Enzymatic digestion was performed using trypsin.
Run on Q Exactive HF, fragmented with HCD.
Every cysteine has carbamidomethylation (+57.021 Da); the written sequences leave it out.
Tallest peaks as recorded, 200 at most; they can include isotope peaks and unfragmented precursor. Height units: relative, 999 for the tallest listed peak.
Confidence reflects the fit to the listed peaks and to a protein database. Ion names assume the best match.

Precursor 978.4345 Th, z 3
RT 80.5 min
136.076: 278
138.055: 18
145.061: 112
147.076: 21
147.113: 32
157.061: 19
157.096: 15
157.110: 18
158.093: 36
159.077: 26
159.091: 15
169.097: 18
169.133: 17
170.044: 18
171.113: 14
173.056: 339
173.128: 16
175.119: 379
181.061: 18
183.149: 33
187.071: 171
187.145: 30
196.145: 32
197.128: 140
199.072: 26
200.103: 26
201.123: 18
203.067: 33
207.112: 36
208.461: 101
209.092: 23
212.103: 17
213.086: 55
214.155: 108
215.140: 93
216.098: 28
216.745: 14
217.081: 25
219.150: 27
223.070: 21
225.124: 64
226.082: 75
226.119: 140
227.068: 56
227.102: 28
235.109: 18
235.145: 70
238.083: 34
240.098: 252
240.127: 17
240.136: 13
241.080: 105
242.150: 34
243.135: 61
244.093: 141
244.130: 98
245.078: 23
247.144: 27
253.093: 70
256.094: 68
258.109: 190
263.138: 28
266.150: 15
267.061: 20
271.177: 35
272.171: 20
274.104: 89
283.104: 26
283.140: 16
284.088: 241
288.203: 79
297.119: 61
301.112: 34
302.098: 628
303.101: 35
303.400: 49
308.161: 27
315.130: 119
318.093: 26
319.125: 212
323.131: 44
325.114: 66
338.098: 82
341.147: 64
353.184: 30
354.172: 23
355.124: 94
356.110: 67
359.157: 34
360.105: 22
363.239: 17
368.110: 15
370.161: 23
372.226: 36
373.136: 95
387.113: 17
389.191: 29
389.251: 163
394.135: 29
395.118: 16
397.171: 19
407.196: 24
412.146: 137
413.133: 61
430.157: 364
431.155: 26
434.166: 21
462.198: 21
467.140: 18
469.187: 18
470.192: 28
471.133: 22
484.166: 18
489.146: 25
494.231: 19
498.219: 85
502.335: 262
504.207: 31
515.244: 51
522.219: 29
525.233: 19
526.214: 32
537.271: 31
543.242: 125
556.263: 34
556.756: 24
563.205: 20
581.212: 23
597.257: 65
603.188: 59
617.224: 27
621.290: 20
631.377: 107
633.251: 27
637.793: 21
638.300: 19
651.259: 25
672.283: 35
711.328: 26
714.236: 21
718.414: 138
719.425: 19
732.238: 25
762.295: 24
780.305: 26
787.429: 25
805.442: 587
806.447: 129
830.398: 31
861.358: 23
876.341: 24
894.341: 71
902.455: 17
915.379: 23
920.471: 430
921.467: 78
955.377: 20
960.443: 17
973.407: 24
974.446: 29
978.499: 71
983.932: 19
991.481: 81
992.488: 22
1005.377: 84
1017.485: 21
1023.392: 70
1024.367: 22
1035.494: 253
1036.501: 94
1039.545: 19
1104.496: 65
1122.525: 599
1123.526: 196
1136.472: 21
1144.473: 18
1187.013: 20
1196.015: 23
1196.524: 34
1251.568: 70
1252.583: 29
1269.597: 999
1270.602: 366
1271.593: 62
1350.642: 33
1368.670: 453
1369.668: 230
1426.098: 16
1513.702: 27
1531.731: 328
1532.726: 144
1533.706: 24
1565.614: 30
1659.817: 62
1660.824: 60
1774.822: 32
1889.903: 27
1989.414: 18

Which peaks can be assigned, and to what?
Imm-Y 136.076 | a(2) 145.061 | y(1)-H2O 157.110 | y(1)-NH3 158.093 | internal GE-CO 159.077 | b(2) 173.056 | y(1) 175.119 | internal GE 187.071 | internal LT-CO 187.145 | internal LT-H2O 197.128 | internal SE-H2O 199.072 | internal SD 203.067 | internal FS-CO 207.112 | internal QI-CO 214.155 | internal LT 215.140 | internal EN-CO 216.098 | internal SE 217.081 | internal VF-CO 219.150 | internal IE-H2O 225.124 | internal EN-H2O 226.082 | internal ED-H2O 227.068 | internal FS 235.109 | internal YV-CO 235.145 | internal EQ-H2O 240.098 | internal QI 242.150 | internal IE 243.135 | internal EN 244.093 | internal DK 244.130 | internal ED 245.078 | internal VF 247.144 | internal EQ 258.109 | internal YV 263.138 | y(2)-NH3 271.177 | a(3) 274.104 | b(3)-H2O 284.088 | y(2) 288.203 | internal GEQ-H2O 297.119 | b(3) 302.098 | b(3) isotope 303.101 | internal GEQ 315.130 | internal SDD 318.093 | internal ENE-H2O 355.124 | internal DDK 359.157 | internal EDD 360.105 | y(3)-NH3 372.226 | internal ENE 373.136 | y(3) 389.251 | internal DKY 407.196 | b(4)-H2O 412.146 | b(4)-NH3 413.133 | b(4) 430.157 | internal EEDD 489.146 | y(4) 502.335 | a(5) 515.244 | internal DDKY 522.219 | b(5)-H2O 525.233 | b(5)-NH3 526.214 | b(5) 543.242 | y(5) 631.377 | b(6) 672.283 | y(6) 718.414 | y(7)-H2O 787.429 | y(7) 805.442 | y(7) isotope 806.447 | y(8)-H2O 902.455 | y(8) 920.471 | y(8) isotope 921.467 | y(9)-H2O 1017.485 | y(9) 1035.494 | y(9) isotope 1036.501 | y(10) 1122.525 | y(10) isotope 1123.526 | y(20)-H2O++ 1187.013 | y(11) 1269.597 | y(11) isotope 1270.602 | y(12) 1368.670 | y(12) isotope 1369.668 | y(13) 1531.731 | y(13) isotope 1532.726 | b(13) 1565.614 | y(14) 1659.817 | y(14) isotope 1660.824

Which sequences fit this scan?
DGEQIENEEDDKYVFSDDSSELTIR [0.99]

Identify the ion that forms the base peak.
The peak at m/z 1269.597 is the ion y(11), which here means the last 11 residues (FSDDSSELTIR), charge 1+.